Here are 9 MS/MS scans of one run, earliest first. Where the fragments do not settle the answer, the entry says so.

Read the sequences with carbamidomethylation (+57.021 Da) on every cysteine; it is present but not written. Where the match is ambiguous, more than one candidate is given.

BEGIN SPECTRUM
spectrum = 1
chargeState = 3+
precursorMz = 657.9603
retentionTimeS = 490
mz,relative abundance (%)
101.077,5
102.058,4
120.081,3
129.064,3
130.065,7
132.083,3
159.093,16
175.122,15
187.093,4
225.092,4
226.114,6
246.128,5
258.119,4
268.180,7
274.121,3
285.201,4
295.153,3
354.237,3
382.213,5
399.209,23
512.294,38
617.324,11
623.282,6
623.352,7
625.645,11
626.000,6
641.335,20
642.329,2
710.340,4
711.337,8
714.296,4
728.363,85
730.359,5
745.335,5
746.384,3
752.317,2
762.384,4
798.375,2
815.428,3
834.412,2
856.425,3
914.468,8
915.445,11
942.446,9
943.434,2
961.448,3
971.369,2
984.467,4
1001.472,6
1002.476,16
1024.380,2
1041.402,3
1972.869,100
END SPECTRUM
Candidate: KRS(ph)FDEQSWSELSHR (0.99)
Theoretical neutral mass: 1970.8636 Da
Explained intensity: 43%
Precursor neutral mass: 1970.859 Da
Peak assignments: 120.081 imm(F), 159.093 imm(W), 268.180 b2-NH3, 285.201 b2, 295.153 y2-NH3, 399.209 y3, 512.294 y4, 641.335 y5, 711.337 y6-NH3, 714.296 b5, 728.363 y6, 752.317 y12-NH3^2+, 984.467 y8-NH3, 1001.472 y8, 1041.402 b8-NH3

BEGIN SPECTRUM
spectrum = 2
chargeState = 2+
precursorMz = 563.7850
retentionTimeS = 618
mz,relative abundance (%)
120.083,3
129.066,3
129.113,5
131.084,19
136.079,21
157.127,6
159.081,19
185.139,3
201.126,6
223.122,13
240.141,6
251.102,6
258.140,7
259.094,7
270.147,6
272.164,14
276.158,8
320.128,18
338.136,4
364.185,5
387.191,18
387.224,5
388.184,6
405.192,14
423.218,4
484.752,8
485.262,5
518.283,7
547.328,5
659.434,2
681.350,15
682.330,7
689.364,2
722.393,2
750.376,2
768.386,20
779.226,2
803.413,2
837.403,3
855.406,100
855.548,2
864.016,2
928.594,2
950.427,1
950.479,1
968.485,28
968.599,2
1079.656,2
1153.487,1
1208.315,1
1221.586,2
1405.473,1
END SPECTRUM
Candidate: SAISSYIEEK (0.99)
Theoretical neutral mass: 1125.5554 Da
Explained intensity: 63%
Precursor neutral mass: 1125.555 Da
Peak assignments: 131.084 a2, 201.126 internal-IS, 251.102 internal-SY, 258.140 y2-H2O, 259.094 internal-EE, 272.164 b3, 276.158 y2, 338.136 internal-SSY, 387.191 y3-H2O, 405.192 y3, 484.752 y8^2+, 518.283 y4, 681.350 y5, 750.376 y6-H2O, 768.386 y6, 837.403 y7-H2O, 855.406 y7, 950.479 y8-H2O, 968.485 y8

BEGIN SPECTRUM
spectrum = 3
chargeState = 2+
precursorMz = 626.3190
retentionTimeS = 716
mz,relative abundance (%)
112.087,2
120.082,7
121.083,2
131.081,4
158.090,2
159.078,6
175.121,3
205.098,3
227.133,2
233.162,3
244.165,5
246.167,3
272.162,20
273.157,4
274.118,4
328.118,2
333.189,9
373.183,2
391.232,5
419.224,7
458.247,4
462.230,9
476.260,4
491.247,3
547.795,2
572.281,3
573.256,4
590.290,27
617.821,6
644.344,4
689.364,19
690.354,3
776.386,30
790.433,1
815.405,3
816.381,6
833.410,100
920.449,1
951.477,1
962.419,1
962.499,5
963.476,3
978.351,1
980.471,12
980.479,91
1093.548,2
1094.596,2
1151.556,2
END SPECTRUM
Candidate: TGIFGSVQESAR (0.99)
Theoretical neutral mass: 1250.6255 Da
Explained intensity: 85%
Precursor neutral mass: 1250.623 Da
Peak assignments: 112.087 imm(R-NH3), 120.082 imm(F), 131.081 a2, 158.090 y1-NH3, 159.078 b2, 175.121 y1, 205.098 internal-FG, 244.165 a3, 272.162 b3, 333.189 y3, 391.232 a4, 419.224 b4, 458.247 b5-H2O, 462.230 y4, 572.281 y5-H2O, 573.256 y5-NH3, 590.290 y5, 644.344 b7-H2O, 689.364 y6, 776.386 y7, 815.405 y8-H2O, 816.381 y8-NH3, 833.410 y8, 980.479 y9, 1093.548 y10

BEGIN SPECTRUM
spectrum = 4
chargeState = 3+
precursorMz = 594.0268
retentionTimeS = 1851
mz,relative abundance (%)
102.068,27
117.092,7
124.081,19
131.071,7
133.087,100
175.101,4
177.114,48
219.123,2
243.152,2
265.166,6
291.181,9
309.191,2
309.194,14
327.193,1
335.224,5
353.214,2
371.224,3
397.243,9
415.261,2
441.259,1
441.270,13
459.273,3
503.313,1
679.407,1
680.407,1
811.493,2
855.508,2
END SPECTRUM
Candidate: not identified
Precursor neutral mass: 1779.059 Da

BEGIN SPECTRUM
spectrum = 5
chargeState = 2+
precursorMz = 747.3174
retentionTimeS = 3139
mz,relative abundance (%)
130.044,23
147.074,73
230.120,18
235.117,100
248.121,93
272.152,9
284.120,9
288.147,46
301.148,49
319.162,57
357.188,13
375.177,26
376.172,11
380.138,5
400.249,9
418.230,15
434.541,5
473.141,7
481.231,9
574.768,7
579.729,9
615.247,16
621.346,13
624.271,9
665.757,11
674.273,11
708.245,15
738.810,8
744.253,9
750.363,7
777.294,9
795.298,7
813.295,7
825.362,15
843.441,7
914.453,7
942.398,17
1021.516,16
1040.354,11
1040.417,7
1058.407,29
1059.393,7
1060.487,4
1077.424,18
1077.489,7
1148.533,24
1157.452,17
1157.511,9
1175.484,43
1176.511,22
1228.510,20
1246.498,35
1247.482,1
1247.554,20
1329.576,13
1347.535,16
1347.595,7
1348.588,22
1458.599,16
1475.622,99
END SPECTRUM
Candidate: HPAS(ph)PSSSSGTVATQ (0.90)
Theoretical neutral mass: 1492.6195 Da
Explained intensity: 57%
Precursor neutral mass: 1492.620 Da
Peak assignments: 147.074 y1, 235.117 b2, 248.121 y2, 288.147 b3-H2O, 301.148 y3-H2O, 319.162 y3, 375.177 b4-H3PO4, 418.230 y4, 473.141 b4, 574.768 b13-H3PO4^2+, 674.273 b14^2+, 738.810 precursor-NH3^2+, 744.253 b7, 750.363 y8, 813.295 b8-H2O, 1058.407 b11-H2O, 1077.489 b12-H3PO4, 1148.533 b13-H3PO4, 1157.452 b12-H2O, 1175.484 b12, 1228.510 b13-H2O, 1246.498 b13, 1347.535 b14

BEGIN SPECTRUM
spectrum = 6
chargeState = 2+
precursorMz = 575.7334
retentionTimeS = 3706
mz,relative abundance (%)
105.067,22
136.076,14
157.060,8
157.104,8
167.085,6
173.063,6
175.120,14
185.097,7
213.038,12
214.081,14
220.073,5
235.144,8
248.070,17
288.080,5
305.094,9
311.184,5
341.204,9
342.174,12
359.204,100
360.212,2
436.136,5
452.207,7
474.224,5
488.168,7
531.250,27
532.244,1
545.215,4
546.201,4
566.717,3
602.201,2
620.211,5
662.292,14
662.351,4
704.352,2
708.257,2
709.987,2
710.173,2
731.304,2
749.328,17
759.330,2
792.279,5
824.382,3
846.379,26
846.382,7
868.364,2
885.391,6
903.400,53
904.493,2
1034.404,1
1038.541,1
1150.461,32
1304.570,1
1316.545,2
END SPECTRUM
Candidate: SCGPSMGDPSR (0.99)
Theoretical neutral mass: 1149.4543 Da
Explained intensity: 66%
Precursor neutral mass: 1149.452 Da
Peak assignments: 175.120 y1, 220.073 a2, 248.070 b2, 305.094 b3, 342.174 y3-NH3, 359.204 y3, 452.207 y9^2+, 474.224 y4, 531.250 y5, 602.201 b6-H2O, 620.211 b6, 662.292 y6, 731.304 y7-H2O, 749.328 y7, 792.279 b8, 846.379 y8, 885.391 y9-H2O, 903.400 y9, 1150.461 precursor

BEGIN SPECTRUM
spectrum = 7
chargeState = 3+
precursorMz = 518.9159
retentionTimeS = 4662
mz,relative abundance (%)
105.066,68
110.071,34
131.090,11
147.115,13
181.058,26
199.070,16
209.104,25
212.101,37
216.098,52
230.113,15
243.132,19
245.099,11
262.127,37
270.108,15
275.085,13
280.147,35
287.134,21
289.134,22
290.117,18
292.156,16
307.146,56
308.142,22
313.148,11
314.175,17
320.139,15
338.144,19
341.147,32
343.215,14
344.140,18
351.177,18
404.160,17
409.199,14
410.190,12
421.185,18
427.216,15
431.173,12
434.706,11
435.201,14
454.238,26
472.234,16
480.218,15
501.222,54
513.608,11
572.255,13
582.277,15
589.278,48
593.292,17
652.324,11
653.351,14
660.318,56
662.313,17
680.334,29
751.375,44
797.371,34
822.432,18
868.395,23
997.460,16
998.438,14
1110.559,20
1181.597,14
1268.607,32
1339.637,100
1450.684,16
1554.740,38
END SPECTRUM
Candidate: SQASALEAHAAPNCK (0.98)
Theoretical neutral mass: 1553.7256 Da
Explained intensity: 55%
Precursor neutral mass: 1553.726 Da
Peak assignments: 110.071 imm(H), 147.115 y1, 199.070 b2-NH3, 209.104 internal-AH, 212.101 internal-PN, 216.098 b2, 230.113 internal-ASA, 270.108 b3-NH3, 287.134 b3, 289.134 y2-H2O, 290.117 y2-NH3, 307.146 y2, 338.144 internal-EAH, 351.177 internal-AHAA, 404.160 y3-NH3, 421.185 y3, 434.706 y8^2+, 501.222 y4-NH3, 572.255 y5-NH3, 582.277 y11-H2O^2+, 589.278 y5, 660.318 y6, 797.371 y7, 868.395 y8, 997.460 y9, 1268.607 y12, 1339.637 y13, 1450.684 y14-NH3, 1554.740 precursor

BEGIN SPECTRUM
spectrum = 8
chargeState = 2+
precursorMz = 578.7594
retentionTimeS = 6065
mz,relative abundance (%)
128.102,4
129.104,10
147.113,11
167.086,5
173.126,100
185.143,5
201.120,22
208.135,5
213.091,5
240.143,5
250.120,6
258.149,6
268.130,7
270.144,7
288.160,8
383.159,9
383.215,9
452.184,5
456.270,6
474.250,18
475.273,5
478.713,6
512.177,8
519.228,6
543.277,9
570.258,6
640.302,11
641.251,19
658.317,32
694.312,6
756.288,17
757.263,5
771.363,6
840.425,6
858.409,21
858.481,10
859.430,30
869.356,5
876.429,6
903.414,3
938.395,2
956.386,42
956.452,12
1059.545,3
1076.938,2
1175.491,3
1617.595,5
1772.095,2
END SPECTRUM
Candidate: SLSLDS(ph)PTEK (0.99)
Theoretical neutral mass: 1155.5061 Da
Explained intensity: 61%
Precursor neutral mass: 1155.504 Da
Peak assignments: 147.113 y1, 173.126 a2, 201.120 b2, 258.149 y2-H2O, 270.144 b3-H2O, 288.160 b3, 474.250 y4, 543.277 y5-H3PO4, 570.258 precursor-NH3^2+, 641.251 y5, 658.317 y6-H3PO4, 756.288 y6, 858.409 y8-H3PO4, 869.356 y7, 938.395 y8-H2O, 956.386 y8

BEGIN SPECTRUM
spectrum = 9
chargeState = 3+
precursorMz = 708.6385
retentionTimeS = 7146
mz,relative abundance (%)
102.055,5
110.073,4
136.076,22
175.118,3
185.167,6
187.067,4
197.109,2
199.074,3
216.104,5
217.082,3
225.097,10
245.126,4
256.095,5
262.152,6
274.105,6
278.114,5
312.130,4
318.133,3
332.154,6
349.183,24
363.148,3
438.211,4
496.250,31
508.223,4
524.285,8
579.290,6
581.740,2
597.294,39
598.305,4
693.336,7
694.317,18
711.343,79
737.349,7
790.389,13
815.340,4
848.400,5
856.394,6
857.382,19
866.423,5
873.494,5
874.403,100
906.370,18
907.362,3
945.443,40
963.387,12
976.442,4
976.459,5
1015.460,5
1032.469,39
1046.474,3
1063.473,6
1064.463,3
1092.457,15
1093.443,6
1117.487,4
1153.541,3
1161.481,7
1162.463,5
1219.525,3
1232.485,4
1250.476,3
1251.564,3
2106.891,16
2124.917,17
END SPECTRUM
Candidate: VISHSS(ph)SGAGESAYNTFSSR (0.50); VISHSSS(ph)GAGESAYNTFSSR (0.40)
The peaks do not settle the modification site.
Precursor neutral mass: 2122.894 Da
Peak assignments (first sequence): 102.055 imm(E), 110.073 imm(H), 136.076 imm(Y), 175.118 y1, 185.167 a2, 217.082 internal-ES, 225.097 internal-SH, 245.126 y2-NH3, 262.152 y2, 274.105 internal-GES, 278.114 internal-YN, 312.130 internal-SHS, 332.154 y3-NH3, 349.183 y3, 496.250 y4, 508.223 y9-NH3^2+, 524.285 b5, 579.290 y5-H2O, 597.294 y5, 693.336 y6-H2O, 694.317 y6-NH3, 711.343 y6, 737.349 b8-H3PO4, 856.394 y7-H2O, 857.382 y7-NH3, 874.403 y7, 906.370 b9, 945.443 y8, 963.387 b10, 1015.460 y9-NH3, 1032.469 y9, 1092.457 b11, 1232.485 b13-H2O

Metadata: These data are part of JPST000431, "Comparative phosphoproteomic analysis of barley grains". Protease: trypsin. The data come from TripleTOF 5600.